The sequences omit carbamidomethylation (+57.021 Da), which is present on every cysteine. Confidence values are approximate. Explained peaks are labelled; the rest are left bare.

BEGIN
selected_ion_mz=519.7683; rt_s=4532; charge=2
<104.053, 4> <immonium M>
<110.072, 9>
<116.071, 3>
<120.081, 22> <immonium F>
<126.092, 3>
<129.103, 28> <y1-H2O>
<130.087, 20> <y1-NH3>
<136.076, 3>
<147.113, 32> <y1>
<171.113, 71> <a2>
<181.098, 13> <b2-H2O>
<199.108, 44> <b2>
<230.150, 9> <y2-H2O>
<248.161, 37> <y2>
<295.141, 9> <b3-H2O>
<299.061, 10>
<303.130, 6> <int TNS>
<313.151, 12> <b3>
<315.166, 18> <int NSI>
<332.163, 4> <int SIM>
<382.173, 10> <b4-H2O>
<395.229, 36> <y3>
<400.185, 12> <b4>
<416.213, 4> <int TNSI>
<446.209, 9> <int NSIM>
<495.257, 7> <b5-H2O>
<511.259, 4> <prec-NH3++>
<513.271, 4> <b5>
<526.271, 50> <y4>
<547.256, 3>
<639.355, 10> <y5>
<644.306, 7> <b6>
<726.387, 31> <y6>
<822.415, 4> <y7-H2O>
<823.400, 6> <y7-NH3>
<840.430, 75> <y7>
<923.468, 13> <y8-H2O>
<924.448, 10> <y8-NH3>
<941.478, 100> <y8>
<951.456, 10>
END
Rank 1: PTNSIMFTK [very high]
PTMs: none
Precursor error: +0.5 ppm
Matched intensity: 94%
Bonds covered: 8 of 8
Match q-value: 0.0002
Neutral mass: 1037.522 Da
Order not shown by the fragments: none

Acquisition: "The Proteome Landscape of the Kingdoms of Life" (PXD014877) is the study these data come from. Sample details: organism: Gallus gallus; fraction: high-pH fraction 7. The proteins underwent trypsin digestion. Spectra were acquired by HCD fragmentation; the instrument was Q Exactive.